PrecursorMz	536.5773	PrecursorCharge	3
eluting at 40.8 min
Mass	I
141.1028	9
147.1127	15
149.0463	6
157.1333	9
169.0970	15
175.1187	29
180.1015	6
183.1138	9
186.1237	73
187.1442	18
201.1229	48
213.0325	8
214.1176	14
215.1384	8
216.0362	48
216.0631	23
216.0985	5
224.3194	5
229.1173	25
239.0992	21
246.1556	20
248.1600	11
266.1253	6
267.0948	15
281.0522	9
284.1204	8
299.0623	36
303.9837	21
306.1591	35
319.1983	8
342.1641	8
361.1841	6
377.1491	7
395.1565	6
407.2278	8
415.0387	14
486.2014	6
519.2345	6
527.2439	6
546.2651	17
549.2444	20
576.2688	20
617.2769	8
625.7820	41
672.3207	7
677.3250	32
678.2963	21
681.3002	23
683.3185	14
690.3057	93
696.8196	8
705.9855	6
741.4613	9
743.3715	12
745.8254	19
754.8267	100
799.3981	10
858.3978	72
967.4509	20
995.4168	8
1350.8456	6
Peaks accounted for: [(175.1187, "y1"), (306.1591, "y2"), (549.2444, "y4"), (625.7820, "y10^2"), (690.3057, "y11^2"), (754.8267, "y12^2"), (229.1173, "b2"), (799.3981, "b7"), (617.2769, "y10-NH3^2"), (681.3002, "y11-H2O^2"), (745.8254, "y12-H2O^2"), (201.1229, "a2")]
Best hit: VEEVRDAMENEMR
Probability: 99%
Runners-up: none found
Calculated mass: 1606.7079 Da
Source protein: MICOS complex subunit MIC60 (IMMT, F1MXX0)
Neutral mass: 1606.710 Da

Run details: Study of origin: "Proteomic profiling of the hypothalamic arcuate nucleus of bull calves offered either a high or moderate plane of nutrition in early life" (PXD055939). The sample is from Bos taurus. Recorded for this sample: material: hypothalamic arcuate nucleus. Protease used: trypsin. Spectra were recorded on Q Exactive HF using HCD fragmentation.